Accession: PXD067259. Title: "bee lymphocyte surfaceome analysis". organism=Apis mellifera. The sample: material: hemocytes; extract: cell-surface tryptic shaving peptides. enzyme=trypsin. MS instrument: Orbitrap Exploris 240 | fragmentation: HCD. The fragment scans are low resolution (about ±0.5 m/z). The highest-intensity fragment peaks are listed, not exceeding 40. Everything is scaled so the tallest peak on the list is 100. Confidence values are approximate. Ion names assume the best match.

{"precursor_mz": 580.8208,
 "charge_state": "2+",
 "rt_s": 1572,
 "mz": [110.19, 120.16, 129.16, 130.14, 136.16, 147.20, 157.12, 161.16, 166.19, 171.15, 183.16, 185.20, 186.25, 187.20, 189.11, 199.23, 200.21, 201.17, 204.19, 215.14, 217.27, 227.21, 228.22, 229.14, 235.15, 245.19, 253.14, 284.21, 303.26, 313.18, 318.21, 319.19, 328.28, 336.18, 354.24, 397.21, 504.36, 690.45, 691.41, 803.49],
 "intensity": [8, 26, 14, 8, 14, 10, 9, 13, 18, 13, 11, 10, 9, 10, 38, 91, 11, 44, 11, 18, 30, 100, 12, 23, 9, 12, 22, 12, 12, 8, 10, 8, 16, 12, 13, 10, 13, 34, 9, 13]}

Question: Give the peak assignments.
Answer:
129.16	y1-18
147.20	y1
187.20	y2-17
199.23	a2
204.19	y2
227.21	b2
303.26	y3
504.36	y5
690.45	y7
691.41	y7 M+1
803.49	y8

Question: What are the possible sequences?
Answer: LLMIGESNVGK
Estimated probability: 0.99

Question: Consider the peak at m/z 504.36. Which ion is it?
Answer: m/z 504.36 is labelled y5, which refers to the last 5 residues (SNVGK), charge 1+.

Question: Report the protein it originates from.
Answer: small monomeric GTPase (409388, A0A7M7ILQ0), residues 13 to 23.

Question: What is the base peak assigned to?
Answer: Assignment for m/z 227.21: b2, i.e. the first 2 residues (LL), charge 1+.

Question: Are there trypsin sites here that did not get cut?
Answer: No missed cleavages.